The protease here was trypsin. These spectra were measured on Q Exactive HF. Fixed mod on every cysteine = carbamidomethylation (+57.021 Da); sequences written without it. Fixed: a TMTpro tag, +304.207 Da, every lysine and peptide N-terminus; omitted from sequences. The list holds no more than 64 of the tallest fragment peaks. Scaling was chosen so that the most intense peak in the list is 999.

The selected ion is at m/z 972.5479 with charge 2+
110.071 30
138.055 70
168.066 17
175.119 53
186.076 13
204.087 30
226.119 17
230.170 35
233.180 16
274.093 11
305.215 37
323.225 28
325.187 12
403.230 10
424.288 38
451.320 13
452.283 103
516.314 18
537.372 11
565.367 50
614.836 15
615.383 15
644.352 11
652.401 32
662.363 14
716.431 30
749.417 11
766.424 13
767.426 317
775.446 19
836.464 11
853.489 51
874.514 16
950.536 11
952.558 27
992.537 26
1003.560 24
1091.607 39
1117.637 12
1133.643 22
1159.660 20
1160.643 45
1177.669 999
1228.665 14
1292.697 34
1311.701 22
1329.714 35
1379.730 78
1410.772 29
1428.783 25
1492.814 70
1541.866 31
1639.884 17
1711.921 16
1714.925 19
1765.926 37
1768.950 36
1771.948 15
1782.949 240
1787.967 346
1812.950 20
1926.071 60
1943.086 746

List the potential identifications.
{"FLSDPQVHTVLVER": 0.99}

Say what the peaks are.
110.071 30 Imm-H
138.055 70 unassigned
168.066 17 unassigned
175.119 53 y1+
186.076 13 unassigned
204.087 30 unassigned
226.119 17 PQ internal
230.170 35 unassigned
233.180 16 unassigned
274.093 11 unassigned
305.215 37 intact tag
323.225 28 unassigned
325.187 12 PQV internal
403.230 10 y3+
424.288 38 a1+
451.320 13 unassigned
452.283 103 b1+
516.314 18 y4+
537.372 11 a2+
565.367 50 b2+
614.836 15 b8++
615.383 15 y5+
644.352 11 unassigned
652.401 32 b3+
662.363 14 PQVHTV internal
716.431 30 y6+
749.417 11 b4-H2O+
766.424 13 unassigned
767.426 317 b4+
775.446 19 unassigned
836.464 11 y7-NH3+
853.489 51 y7+
874.514 16 unassigned
950.536 11 unassigned
952.558 27 y8+
992.537 26 b6+
1003.560 24 unassigned
1091.607 39 b7+
1117.637 12 unassigned
1133.643 22 unassigned
1159.660 20 y10-H2O+
1160.643 45 y10-NH3+
1177.669 999 y10+
1228.665 14 b8+
1292.697 34 y11+
1311.701 22 b9-H2O+
1329.714 35 b9+
1379.730 78 y12+
1410.772 29 b10-H2O+
1428.783 25 b10+
1492.814 70 y13+
1541.866 31 b11+
1639.884 17 unassigned
1711.921 16 unassigned
1714.925 19 unassigned
1765.926 37 unassigned
1768.950 36 unassigned
1771.948 15 unassigned
1782.949 240 unassigned
1787.967 346 unassigned
1812.950 20 unassigned
1926.071 60 unassigned
1943.086 746 unassigned

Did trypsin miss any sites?
There are none.